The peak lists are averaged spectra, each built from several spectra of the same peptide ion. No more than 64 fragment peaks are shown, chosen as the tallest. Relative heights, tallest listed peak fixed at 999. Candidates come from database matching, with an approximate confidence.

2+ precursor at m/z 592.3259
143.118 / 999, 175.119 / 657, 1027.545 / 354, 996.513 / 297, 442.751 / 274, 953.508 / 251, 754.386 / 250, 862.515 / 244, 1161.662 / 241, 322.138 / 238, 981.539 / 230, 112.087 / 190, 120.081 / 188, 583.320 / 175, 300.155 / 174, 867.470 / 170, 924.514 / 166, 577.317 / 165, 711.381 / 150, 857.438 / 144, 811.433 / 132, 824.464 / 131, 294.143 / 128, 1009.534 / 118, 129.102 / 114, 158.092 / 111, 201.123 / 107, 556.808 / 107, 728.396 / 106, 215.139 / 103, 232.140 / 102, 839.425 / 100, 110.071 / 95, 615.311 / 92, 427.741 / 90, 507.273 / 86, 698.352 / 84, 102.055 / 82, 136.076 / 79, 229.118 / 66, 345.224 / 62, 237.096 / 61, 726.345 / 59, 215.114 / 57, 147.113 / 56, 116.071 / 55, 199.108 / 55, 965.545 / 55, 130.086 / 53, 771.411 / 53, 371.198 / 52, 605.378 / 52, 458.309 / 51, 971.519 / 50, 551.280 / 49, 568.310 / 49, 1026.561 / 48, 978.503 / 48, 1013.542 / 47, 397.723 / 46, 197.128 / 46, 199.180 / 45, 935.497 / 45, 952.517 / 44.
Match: AVEIGSFLLGR plus a sodium ion in place of a proton (+21.982 Da), site not determined
Confidence in the match: 99%
Taxon: Escherichia coli
Marked peaks:
175.119 → y(1)+ +R
232.140 → y(2)+ +G
345.224 → y(3)+ +L
458.309 → y(4)+ +L
605.378 → y(5)+ +F
862.515 → y(8)+ +IGS
1013.542 → y(9)+ +E[+21.9819]
507.273 → y(9)++
556.808 → y(10)++ +V
322.138 → b(3)+ +AVE[+21.9819]
726.345 → b(7)+
839.425 → b(8)+ +L
952.517 → b(9)+ +L
1009.534 → b(10)+ +G
158.092 → y(1)-NH3+
215.114 → y(2)-NH3+
996.513 → y(9)-NH3+
143.118 → a(2)+
294.143 → a(3)+
698.352 → a(7)+
811.433 → a(8)+
924.514 → a(9)+
981.539 → a(10)+
583.320 → precursor-H2O++
112.087 → imm(R-NH3)
120.081 → imm(F)

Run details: The sample comes from Escherichia coli. Fragmentation | HCD.